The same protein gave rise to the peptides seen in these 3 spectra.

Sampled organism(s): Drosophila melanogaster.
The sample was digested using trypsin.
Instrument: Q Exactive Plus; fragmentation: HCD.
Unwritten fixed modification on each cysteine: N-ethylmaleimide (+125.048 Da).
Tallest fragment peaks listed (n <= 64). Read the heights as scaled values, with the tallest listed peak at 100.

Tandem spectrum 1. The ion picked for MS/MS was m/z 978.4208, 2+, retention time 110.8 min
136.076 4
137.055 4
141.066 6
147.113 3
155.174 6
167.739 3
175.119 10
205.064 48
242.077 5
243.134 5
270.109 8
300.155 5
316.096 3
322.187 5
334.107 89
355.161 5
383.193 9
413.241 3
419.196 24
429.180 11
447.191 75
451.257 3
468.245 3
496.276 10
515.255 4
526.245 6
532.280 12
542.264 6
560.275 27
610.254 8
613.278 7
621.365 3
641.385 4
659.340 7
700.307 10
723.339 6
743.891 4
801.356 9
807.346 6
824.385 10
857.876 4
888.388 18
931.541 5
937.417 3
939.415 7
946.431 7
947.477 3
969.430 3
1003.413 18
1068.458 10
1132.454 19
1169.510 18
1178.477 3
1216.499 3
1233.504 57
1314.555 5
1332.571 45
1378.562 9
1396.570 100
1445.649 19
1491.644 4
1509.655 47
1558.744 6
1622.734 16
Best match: M[Oxidation]GEIIYTEDSTSSGM[Oxidation]FR (secure, 99%)
Annotation: [(175.119, "y1"), (322.187, "y2"), (526.245, "y4"), (613.278, "y5"), (700.307, "y6"), (801.356, "y7"), (888.388, "y8"), (1003.413, "y9"), (1132.454, "y10"), (1233.504, "y11"), (1396.570, "y12"), (1509.655, "y13"), (1622.734, "y14"), (205.064, "b2"), (334.107, "b3"), (447.191, "b4"), (560.275, "b5"), (723.339, "b6"), (824.385, "b7"), (1068.458, "b9"), (939.415, "y9-64"), (1169.510, "y11-64"), (1332.571, "y12-64"), (1378.562, "y12-18"), (1445.649, "y13-64"), (1491.644, "y13-18"), (1558.744, "y14-64"), (141.066, "b2-64"), (270.109, "b3-64"), (316.096, "b3-18"), (383.193, "b4-64"), (429.180, "b4-18"), (496.276, "b5-64"), (542.264, "b5-18"), (659.340, "b6-64"), (419.196, "a4"), (532.280, "a5"), (243.134, "internal EI"), (300.155, "internal GEI"), (413.241, "internal GEII"), (136.076, "immonium Y")]

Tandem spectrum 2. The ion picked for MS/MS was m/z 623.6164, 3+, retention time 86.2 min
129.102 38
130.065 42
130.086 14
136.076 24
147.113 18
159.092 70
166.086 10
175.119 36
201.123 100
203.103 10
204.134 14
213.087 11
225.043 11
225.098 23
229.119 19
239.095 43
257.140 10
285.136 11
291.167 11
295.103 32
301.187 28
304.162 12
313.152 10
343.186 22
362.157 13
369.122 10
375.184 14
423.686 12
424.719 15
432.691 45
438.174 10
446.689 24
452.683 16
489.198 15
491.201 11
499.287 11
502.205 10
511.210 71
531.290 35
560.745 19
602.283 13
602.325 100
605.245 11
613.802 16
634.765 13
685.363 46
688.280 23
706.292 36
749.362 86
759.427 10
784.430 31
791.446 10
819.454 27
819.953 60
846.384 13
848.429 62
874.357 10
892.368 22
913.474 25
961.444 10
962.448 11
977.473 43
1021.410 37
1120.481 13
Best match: SHHENTWEVM[Oxidation]ANLER (secure, 99%)
Annotation: [(175.119, "y1"), (304.162, "y2"), (531.290, "y4"), (602.325, "y5"), (749.362, "y6"), (375.184, "y6^2"), (848.429, "y7"), (424.719, "y7^2"), (977.473, "y8"), (225.098, "b2"), (362.157, "b3"), (491.201, "b4"), (605.245, "b5"), (706.292, "b6"), (892.368, "b7"), (446.689, "b7^2"), (1021.410, "b8"), (511.210, "b8^2"), (1120.481, "b9"), (560.745, "b9^2"), (257.140, "y4-18^2"), (685.363, "y6-64"), (343.186, "y6-64^2"), (784.430, "y7-64"), (913.474, "y8-64"), (688.280, "b6-18"), (874.357, "b7-18"), (438.174, "b7-17^2"), (502.205, "b8-18^2"), (602.283, "precursor-64^3"), (201.123, "internal EV-28"), (229.119, "internal EV"), (159.092, "immonium W")]

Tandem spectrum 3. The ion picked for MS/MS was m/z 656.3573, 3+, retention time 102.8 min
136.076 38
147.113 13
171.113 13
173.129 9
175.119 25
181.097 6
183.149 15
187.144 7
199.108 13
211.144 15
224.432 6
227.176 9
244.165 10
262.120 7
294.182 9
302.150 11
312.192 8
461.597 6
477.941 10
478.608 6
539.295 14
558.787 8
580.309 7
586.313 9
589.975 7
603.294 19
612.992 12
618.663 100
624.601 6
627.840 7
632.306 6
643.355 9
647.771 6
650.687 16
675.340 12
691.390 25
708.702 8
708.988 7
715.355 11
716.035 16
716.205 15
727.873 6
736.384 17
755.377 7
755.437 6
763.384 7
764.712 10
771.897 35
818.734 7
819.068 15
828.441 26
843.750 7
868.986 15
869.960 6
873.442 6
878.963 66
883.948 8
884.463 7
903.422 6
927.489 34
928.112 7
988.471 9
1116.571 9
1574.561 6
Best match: LPTLANQLKDTENERPK (secure, 99%)
Annotation: [(147.113, "y1"), (244.165, "y2"), (643.355, "y5"), (873.442, "y7"), (988.471, "y8"), (1116.571, "y9"), (558.787, "y9^2"), (736.384, "y12^2"), (771.897, "y13^2"), (828.441, "y14^2"), (878.963, "y15^2"), (586.313, "y15^3"), (927.489, "y16^2"), (618.663, "y16^3"), (211.144, "b2"), (312.192, "b3"), (755.377, "y6-17"), (727.873, "y12-17^2"), (763.384, "y13-17^2"), (869.960, "y15-18^2"), (294.182, "b3-18"), (183.149, "a2"), (650.687, "precursor-17^3")]

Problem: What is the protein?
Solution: SD06626p (Chro, Q8T9D1).

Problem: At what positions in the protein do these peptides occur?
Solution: LPTLANQLKDTENERPK (168-184), SHHENTWEVMANLER (248-262), MGEIIYTEDSTSSGMFR (446-462).

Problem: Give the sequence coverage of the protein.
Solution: They cover 49 of 926 residues (5%).